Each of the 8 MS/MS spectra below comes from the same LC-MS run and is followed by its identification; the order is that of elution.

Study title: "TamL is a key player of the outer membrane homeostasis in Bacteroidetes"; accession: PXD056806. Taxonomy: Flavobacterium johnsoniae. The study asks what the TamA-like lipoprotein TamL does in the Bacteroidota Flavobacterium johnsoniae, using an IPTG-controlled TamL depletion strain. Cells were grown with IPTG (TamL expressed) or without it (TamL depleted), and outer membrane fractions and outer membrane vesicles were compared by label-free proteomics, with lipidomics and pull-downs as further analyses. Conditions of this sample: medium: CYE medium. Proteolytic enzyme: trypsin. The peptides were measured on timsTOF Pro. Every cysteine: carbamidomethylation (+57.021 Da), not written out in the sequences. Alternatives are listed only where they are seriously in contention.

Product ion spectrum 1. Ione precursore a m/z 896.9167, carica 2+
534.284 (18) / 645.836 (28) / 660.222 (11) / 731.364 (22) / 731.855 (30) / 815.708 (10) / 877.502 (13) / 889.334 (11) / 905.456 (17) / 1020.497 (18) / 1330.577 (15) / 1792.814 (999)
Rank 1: DTDGDGVIDKQDACRK
P(correct): 90%
Fragment assignments: 534.28 [y4], 731.36 [y13^2], 905.46 [y7], 1020.50 [y8], 1330.58 [b13], 1792.81 [parent]

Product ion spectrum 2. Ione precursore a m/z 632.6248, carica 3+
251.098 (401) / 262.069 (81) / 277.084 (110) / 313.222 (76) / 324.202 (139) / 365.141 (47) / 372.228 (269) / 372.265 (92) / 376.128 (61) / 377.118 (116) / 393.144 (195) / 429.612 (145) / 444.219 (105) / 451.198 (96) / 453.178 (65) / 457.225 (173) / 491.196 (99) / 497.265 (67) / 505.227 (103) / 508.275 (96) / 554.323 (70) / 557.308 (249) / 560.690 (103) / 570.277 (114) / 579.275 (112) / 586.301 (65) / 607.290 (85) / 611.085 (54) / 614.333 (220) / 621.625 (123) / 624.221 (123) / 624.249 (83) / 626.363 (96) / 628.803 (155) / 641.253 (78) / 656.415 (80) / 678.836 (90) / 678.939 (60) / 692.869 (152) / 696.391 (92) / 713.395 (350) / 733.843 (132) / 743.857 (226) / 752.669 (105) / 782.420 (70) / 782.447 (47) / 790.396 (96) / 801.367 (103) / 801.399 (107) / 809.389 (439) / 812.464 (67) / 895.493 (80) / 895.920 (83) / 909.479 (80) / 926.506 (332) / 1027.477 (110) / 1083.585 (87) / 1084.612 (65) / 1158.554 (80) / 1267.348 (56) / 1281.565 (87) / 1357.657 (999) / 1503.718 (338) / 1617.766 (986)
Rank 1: DYNFTVENMSAHDKPK
P(correct): 90%
Fragment assignments: 251.10 [a2], 365.14 [a3], 372.27 [y3], 393.14 [b3], 457.23 [y8^2], 624.22 [b5-NH3], 641.25 [b5], 678.84 [y12^2], 743.86 [y13-NH3^2], 782.42 [y7], 809.39 [y14^2], 1503.72 [y13], 1617.77 [y14]

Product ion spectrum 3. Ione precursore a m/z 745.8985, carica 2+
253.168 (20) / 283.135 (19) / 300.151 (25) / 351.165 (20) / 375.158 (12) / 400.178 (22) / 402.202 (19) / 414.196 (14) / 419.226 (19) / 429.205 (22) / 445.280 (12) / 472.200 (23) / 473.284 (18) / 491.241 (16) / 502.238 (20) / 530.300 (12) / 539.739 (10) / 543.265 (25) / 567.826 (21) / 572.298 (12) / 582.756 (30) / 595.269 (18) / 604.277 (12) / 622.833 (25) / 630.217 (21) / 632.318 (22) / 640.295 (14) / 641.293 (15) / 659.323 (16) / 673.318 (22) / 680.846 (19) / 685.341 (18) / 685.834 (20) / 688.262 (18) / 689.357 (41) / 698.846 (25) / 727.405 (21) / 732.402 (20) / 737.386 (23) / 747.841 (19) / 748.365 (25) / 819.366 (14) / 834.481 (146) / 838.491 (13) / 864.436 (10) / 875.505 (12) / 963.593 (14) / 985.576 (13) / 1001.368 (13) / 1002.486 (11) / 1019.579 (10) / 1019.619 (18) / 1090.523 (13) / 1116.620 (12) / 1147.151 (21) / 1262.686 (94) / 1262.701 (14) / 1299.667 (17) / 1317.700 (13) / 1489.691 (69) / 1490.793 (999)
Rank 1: IDENGKGYVNIIR
P(correct): 90%
Fragment assignments: 472.20 [b4], 473.28 [y8-NH3^2], 622.83 [y11-H2O^2], 640.30 [b6-NH3], 680.85 [y12-NH3^2], 689.36 [y12^2], 737.39 [parent-NH3^2], 834.48 [y7], 1019.62 [y9], 1090.52 [b10], 1116.62 [y10-NH3], 1262.69 [y11], 1299.67 [b12-NH3], 1490.79 [parent]

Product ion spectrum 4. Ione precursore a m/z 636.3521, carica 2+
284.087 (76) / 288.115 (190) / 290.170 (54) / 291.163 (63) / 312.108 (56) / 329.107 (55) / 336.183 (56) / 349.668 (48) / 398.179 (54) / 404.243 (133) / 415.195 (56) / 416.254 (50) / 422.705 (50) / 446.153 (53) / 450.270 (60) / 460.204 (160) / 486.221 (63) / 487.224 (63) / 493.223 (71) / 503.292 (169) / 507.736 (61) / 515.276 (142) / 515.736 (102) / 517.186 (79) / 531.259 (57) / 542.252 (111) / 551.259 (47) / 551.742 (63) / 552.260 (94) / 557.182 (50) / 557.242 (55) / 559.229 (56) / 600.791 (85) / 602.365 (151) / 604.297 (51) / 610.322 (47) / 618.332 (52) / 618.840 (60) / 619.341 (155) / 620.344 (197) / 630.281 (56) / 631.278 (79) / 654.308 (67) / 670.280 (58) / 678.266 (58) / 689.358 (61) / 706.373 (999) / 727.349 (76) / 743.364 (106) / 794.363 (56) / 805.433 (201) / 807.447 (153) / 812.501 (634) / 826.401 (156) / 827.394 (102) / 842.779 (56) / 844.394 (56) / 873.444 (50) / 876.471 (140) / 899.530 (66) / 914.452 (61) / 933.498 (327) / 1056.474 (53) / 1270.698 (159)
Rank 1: LGDSSPIVSQIR
P(correct): 90%
Fragment assignments: 416.25 [y3], 450.27 [y8^2], 460.20 [b5], 503.29 [y4], 602.37 [y5], 812.50 [y7], 899.53 [y8]

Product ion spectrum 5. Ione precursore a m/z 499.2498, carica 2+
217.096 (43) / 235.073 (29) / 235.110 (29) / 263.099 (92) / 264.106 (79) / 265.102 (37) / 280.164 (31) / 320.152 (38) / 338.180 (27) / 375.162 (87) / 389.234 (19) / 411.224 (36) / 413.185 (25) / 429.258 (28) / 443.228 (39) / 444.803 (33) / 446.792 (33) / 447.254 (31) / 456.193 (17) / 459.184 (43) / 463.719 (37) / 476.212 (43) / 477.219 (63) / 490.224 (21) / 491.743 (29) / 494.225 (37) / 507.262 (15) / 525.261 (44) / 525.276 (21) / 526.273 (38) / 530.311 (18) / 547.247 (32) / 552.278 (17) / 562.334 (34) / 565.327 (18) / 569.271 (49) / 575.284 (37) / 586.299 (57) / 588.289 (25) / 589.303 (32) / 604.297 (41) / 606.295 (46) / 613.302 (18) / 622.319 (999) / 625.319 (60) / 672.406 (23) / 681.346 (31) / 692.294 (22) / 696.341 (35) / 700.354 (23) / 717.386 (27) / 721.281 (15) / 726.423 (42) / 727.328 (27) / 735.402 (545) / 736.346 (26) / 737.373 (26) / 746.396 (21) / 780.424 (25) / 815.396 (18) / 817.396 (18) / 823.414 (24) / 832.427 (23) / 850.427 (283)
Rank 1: FDLPNYTK
P(correct): 99%
Fragment assignments: 235.11 [a2], 263.10 [b2], 375.16 [internal PNY], 411.22 [y3], 476.21 [internal PNYT], 507.26 [y4-H2O], 525.26 [y4], 569.27 [b5-H2O], 622.32 [y5], 717.39 [y6-H2O], 735.40 [y6], 832.43 [y7-H2O], 850.43 [y7]

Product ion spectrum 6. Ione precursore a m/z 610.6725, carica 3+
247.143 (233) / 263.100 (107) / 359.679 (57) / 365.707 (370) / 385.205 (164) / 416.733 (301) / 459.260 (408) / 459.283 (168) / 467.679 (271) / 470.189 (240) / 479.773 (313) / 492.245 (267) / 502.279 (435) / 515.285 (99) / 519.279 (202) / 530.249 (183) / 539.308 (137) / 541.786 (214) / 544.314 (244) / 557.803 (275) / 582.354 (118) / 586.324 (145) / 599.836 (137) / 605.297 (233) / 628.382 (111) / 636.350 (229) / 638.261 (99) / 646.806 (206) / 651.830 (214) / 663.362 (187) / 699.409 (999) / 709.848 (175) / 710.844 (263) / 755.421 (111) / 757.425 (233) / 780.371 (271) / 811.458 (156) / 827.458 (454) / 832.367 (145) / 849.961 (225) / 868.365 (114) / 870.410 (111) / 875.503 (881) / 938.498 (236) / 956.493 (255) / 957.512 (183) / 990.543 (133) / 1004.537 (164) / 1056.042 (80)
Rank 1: ITKDGIFVEQLEVNPK
P(correct): 90%
Fragment assignments: 502.28 [b9^2], 515.29 [b5], 557.80 [b10-NH3^2], 586.32 [y5], 699.41 [y6], 757.43 [b7-H2O], 827.46 [y7], 849.96 [y15-H2O^2], 938.50 [y8-H2O]

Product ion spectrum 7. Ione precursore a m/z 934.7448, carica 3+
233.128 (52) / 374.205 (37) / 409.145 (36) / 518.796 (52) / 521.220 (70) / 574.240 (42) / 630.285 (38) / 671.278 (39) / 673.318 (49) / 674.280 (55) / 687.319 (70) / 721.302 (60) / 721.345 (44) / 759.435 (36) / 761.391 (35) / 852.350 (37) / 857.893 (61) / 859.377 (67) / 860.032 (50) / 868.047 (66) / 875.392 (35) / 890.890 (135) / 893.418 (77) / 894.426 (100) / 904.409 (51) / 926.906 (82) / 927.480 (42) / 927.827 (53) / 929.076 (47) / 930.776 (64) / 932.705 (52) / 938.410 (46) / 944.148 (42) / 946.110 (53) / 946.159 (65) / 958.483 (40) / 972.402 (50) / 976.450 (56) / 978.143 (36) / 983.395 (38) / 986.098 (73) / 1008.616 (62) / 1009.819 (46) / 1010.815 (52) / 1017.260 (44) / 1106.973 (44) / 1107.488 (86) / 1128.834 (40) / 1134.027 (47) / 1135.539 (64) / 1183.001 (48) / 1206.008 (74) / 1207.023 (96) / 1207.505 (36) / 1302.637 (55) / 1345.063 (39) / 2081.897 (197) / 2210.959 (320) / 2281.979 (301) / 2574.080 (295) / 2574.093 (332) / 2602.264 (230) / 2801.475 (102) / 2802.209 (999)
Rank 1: IDYEAEMVADYEHTELSEDGFNPK
P(correct): 90%
Fragment assignments: 521.22 [b4], 574.24 [b5-H2O], 687.32 [y12^2], 721.30 [b6], 852.35 [b7], 875.39 [y8-H2O], 890.89 [y15^2], 893.42 [y8], 929.08 [parent-NH3^3], 1135.54 [y10], 1206.01 [y21^2], 1345.06 [y23^2], 2081.90 [y18], 2210.96 [y19], 2281.98 [y20], 2574.09 [y22], 2802.21 [parent]

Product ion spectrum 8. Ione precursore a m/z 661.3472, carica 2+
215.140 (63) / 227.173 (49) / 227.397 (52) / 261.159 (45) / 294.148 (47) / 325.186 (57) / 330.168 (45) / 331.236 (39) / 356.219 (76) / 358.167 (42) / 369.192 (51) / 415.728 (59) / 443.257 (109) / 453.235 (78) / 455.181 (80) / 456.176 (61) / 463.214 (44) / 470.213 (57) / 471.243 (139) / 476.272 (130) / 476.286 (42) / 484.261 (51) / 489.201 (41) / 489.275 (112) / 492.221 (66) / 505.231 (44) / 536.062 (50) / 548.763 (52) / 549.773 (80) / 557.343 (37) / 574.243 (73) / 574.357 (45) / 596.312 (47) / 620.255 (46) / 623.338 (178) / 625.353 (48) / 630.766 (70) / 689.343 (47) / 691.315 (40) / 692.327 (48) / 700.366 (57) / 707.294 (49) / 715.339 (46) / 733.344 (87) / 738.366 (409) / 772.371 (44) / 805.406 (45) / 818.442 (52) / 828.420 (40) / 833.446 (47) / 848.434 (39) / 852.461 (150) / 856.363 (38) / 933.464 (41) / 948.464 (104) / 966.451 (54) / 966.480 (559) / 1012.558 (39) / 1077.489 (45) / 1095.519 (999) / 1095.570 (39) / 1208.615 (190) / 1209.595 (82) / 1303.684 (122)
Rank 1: LLEDIDFLSKE
P(correct): 99%
Fragment assignments: 227.17 [b2], 261.16 [internal FL], 356.22 [b3], 453.24 [b4-H2O], 471.24 [b4], 476.27 [y4], 476.29 [internal FLSK], 623.34 [y5], 738.37 [y6], 828.42 [b7-H2O], 833.45 [y7-H2O], 948.46 [y8-H2O], 966.48 [y8], 1095.52 [y9], 1208.62 [y10]